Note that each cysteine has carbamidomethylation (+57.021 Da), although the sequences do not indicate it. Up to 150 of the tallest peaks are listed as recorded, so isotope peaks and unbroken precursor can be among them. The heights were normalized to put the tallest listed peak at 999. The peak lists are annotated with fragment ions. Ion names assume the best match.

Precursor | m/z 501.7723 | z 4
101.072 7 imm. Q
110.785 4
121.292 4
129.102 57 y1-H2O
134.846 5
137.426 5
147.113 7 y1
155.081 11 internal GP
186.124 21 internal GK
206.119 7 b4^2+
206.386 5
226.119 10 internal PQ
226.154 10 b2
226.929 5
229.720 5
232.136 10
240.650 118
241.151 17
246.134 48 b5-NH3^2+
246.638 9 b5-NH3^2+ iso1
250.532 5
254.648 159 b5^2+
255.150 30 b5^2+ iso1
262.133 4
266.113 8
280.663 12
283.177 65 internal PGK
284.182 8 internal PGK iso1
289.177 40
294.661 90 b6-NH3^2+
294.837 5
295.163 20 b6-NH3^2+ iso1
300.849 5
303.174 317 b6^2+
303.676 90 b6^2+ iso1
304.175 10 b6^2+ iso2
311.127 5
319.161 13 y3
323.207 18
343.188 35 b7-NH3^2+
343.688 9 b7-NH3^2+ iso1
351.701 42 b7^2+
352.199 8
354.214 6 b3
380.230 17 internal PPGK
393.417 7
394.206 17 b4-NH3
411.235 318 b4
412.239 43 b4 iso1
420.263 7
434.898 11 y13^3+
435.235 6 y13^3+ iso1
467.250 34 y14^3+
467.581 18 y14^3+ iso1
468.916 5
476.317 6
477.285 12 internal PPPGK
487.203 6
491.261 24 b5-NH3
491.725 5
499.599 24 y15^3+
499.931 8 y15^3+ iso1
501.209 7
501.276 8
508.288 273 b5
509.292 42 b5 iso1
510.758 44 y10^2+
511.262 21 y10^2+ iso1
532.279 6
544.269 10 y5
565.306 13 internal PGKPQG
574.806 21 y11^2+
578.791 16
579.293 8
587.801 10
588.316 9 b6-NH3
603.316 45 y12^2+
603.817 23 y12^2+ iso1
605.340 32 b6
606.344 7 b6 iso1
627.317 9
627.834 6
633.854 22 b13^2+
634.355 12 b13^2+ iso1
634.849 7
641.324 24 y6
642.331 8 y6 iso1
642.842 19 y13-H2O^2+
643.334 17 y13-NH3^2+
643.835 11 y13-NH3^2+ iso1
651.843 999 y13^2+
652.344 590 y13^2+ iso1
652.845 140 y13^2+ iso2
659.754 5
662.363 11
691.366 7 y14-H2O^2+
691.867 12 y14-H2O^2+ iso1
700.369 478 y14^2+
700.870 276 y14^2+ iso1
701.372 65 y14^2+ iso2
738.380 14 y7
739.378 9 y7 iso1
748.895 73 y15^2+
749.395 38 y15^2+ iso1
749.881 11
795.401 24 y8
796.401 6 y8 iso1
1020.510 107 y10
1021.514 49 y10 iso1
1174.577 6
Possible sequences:
- KPQGPPPPGKPQGPPPQGDK (0.99)
PTMs: none
Monoisotopic mass: 2003.0589 Da
Share of listed intensity explained: 92%
Bonds covered: 15 of 19
Measured neutral mass: 2003.060 Da

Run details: The biological material was derived from Homo sapiens. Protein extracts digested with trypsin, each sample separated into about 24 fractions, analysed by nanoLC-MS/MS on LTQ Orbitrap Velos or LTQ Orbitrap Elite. Fragmentation type: HCD.